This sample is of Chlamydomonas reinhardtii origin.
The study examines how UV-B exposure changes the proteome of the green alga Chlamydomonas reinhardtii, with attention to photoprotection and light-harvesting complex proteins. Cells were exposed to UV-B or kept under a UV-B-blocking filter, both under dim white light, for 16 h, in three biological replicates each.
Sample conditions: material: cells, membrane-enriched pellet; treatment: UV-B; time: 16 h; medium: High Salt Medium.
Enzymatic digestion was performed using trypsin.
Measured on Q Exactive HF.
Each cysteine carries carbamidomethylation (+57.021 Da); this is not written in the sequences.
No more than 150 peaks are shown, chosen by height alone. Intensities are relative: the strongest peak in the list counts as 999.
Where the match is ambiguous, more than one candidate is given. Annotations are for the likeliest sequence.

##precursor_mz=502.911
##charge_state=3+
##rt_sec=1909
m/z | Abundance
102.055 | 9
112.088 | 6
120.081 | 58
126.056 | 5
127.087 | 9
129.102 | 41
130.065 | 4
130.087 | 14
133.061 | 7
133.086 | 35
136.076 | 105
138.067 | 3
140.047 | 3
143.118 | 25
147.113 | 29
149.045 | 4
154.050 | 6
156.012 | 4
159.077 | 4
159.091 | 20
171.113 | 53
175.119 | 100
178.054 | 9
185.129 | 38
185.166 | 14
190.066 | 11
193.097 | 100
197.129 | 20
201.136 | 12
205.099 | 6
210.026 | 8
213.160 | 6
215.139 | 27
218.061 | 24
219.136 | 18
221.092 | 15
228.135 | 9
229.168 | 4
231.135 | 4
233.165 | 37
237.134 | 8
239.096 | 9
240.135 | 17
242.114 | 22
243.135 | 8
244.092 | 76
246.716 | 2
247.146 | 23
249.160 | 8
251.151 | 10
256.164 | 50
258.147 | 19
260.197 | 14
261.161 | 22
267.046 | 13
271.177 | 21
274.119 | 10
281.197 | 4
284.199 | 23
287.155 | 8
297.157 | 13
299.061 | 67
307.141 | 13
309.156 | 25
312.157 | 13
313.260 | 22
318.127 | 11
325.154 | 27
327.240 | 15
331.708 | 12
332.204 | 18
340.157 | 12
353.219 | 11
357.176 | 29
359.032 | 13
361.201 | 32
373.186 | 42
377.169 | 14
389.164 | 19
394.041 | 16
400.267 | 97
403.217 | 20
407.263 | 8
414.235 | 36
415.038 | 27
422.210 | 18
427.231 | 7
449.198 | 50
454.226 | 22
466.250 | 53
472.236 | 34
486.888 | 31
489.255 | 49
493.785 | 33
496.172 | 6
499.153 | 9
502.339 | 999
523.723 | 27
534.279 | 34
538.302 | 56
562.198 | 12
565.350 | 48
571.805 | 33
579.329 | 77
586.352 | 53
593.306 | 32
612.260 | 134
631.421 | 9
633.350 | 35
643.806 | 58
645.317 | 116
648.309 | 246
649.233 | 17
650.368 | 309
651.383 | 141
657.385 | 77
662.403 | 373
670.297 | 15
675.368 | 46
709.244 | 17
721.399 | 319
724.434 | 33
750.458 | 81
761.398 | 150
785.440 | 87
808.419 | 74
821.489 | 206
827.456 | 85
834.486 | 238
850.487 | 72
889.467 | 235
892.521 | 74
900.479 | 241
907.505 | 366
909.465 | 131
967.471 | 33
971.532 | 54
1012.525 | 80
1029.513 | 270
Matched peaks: y1 (175.119) | y3 (400.267) | y4 (586.352) | y5 (657.385) | y6 (785.440) | y7 (900.479) | y8 (1029.513) | y9^2 (571.805) | b2 (218.061) | a2 (190.066) | E immonium (102.055) | R-NH3 immonium (112.088) | F immonium (120.081) | W immonium (159.091)
Possible sequences:
  GCFLEDQAWPKR, almost certain, 99%
Mods: only the fixed ones; Chemical formula: C67H99N19O19S; Monoisotopic mass: 1505.7085 Da; From protein: Uncharacterized protein (CHLRE_03g200250v5, A8IXQ5); Residues: 144-155; Precursor neutral mass: 1505.711 Da; Order not shown by the fragments: G1-C2, P10-K11